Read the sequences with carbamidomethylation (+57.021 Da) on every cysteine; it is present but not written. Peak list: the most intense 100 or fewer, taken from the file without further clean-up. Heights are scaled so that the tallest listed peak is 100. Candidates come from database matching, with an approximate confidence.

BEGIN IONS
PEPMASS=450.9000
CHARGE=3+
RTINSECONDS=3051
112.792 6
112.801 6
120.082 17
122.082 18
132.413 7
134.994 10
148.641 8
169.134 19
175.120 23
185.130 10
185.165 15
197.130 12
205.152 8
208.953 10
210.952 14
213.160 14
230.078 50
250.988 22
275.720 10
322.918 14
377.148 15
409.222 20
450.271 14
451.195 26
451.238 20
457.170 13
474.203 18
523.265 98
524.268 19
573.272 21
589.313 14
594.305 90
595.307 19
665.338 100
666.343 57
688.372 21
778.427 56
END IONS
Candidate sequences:
  N[+0.9840]NFPVLAANSFR | 50%
  NN[+0.9840]FPVLAANSFR | 50%
The peaks do not settle the modification site.
Source protein: Chondroadherin (CHAD, O15335)
Species: Homo sapiens
Neutral mass: 1349.678 Da
Explained peaks for the leading candidate:
175.120: y1
409.222: y3
523.265: y4
594.305: y5
665.338: y6
778.427: y7
230.078: b2
377.148: b3
474.203: b4
573.272: b5
457.170: b4-NH3
169.134: int PV-CO
185.130: int LA
185.165: int VL-CO
197.130: int PV
213.160: int VL
120.082: Imm-F
524.268: y4 isotope
595.307: y5 isotope
666.343: y6 isotope

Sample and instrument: The sample comes from Homo sapiens. Peptides were produced with trypsin as the protease. The experiment used HCD for fragmentation.